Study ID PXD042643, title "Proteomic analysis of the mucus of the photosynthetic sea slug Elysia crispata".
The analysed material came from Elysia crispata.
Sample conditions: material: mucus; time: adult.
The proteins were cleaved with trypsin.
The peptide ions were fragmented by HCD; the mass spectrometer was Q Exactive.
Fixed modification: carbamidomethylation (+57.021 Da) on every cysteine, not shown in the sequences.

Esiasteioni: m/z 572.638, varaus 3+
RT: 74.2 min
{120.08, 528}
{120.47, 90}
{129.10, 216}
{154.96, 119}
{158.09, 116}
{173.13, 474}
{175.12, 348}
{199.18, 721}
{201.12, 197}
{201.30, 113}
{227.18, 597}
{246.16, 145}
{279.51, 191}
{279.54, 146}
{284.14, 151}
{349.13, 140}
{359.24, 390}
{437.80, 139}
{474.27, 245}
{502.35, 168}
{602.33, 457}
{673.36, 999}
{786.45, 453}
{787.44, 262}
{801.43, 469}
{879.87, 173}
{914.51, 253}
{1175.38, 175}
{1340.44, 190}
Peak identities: 175.12 (y1 +R), 246.16 (y2 +A), 359.24 (y3 +I), 474.27 (y4 +D), 602.33 (y5 +Q), 673.36 (y6 +A), 786.45 (y7 +L), 227.18 (b2 +LL), 158.09 (y1-NH3), 199.18 (a2), 173.13 (int TV-CO), 201.12 (int TV)
Suggested sequence: LLETVDQMLAQDIAR (prob. 0.99)
Formula: C73H126N20O25S
Backbone bonds with an ion: 8 of 14
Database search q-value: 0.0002
Precursor neutral mass: 1714.892 Da